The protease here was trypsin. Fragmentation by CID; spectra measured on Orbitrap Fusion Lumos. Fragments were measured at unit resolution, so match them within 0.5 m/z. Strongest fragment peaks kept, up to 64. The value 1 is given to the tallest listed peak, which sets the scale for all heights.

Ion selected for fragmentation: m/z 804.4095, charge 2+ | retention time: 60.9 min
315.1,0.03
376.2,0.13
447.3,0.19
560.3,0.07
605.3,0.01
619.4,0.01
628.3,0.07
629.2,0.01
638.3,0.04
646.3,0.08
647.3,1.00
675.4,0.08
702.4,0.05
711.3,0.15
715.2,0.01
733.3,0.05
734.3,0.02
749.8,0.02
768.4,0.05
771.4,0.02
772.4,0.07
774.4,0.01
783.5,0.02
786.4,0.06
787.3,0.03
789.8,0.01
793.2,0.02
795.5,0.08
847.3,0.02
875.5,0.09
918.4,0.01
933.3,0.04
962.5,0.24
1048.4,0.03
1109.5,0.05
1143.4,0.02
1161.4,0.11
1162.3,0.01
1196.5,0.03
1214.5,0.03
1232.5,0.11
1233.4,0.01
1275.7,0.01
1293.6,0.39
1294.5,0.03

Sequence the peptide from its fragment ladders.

Precursor record: m/z 804.4095 | charge 2+ | neutral mass 1606.804 Da.

y series from the C-terminal end, starting value H2O + H+ (19.018):
y1 376.2: +357.2 = K(+229.16)
y2 447.3: +71.1 = A
y3 560.3: +113.0 = L/I
y4 675.4: +115.1 = D
y6 875.5: +200.1 = a gap consistent with A + E, or L/I + S, or T + V
y7 962.5: +87.0 = S
y8 1109.5: +147.0 = F
y9 1196.5: +87.0 = S
y10 1293.6: +97.1 = P
What remains between the final y ion and the whole peptide (MH+)? 314.2 = a gap consistent with Q + W

b ions, from the N-terminus, starting at a proton (1.007):
b(n) 315.1: +314.1 = a gap consistent with Q + W
b(n) 646.3: +331.2 = an unresolved gap
b(n) 733.3: +87.0 = S
b(n) 933.3: +200.0 = a gap consistent with A + E, or L/I + S, or T + V
b(n) 1048.4: +115.1 = D
b(n) 1161.4: +113.0 = L/I
b(n) 1232.5: +71.1 = A
Last b ion to MH+ minus water: 357.3 = K(+229.16)

Combined: <314.1>PSFS<200.0>DLAK[+229.1629]. These steps give only the mass of each gap. Mass does not tell L from I, so L stands for either.

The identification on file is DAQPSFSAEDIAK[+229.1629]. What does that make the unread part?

Gap 314.1 -> DAQ (314.123)
Gap 200.0 -> AE (200.080)
Whole peptide: calculated 1606.804 Da, measured 1606.804.

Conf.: 99%
Peak assignments:
y1 376.2
y2 447.3
y3 560.3
y4 675.4
y6 875.5
y7 962.5
y8 1109.5
y9 1196.5
y10 1293.6
y10++ 647.3
y11++ 711.3
b3 315.1
b6 646.3
b7 733.3
b9 933.3
b10 1048.4
b11 1161.4
b12 1232.5
y10-H2O++ 638.3
y11-H2O++ 702.4
b6-H2O 628.3
b11-H2O 1143.4
b12-H2O 1214.5
precursor-H2O++ 795.5
b7 isotope 734.3
b11 isotope 1162.3
b12 isotope 1233.4
y10 isotope 1294.5